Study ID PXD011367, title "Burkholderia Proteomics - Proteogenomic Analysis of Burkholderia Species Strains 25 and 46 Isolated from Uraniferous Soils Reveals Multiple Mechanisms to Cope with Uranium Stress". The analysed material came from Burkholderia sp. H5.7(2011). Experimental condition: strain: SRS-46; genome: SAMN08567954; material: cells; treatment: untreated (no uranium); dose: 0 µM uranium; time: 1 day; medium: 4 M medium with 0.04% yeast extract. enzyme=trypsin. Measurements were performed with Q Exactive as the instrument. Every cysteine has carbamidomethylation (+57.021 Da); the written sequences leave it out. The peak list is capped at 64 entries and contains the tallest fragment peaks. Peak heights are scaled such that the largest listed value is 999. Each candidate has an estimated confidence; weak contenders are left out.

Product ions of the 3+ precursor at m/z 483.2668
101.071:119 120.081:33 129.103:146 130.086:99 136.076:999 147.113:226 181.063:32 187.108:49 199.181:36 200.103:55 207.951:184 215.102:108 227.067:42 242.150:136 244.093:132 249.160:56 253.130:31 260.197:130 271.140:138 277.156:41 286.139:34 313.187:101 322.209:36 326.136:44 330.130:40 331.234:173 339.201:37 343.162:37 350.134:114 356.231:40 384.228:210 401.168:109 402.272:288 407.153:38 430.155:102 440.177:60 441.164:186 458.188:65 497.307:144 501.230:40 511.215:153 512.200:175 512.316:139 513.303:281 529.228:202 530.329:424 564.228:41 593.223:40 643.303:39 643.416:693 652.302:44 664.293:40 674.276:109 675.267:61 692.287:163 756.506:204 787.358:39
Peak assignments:
mz,ion
136.076,imm. Y
643.416,y6
530.329,y5
402.272,y4
513.303,y5-NH3
147.113,y1
384.228,int LQAA
756.506,y7
529.228,b5
441.164,b4-NH3
512.200,b5-NH3
331.234,y3
692.287,b6
511.215,b5-H2O
129.103,y1-H2O
271.140,int QAA
242.150,int LQ
244.093,b2
260.197,y2
101.071,a1
350.134,int DAY
401.168,int DVDA
674.276,b6-H2O
215.102,int DV
313.187,int LQA
130.086,y1-NH3
458.188,b4
675.267,b6-NH3
440.177,b4-H2O
249.160,int YL-CO
200.103,int QA
187.108,int DV-CO
326.136,b3-NH3
227.067,b2-NH3
277.156,int YL
501.230,a5
664.293,a6
330.130,int DVD
787.358,b7-H2O
343.162,b3
322.209,y6 2+
286.139,int VDA
Interpretation: QDVDAYLLQAAIK
Reliability: 99%
Other possibilities: n/a
Mods: none; Formula: C65H106N16O21; Monoisotopic mass: 1446.7718 Da; Error: +4.6 ppm; Matched intensity: 87%; Backbone bonds with an ion: 11 of 12; Observed mass: 1446.779 Da; Order not fixed by the main ion series: Q1-D2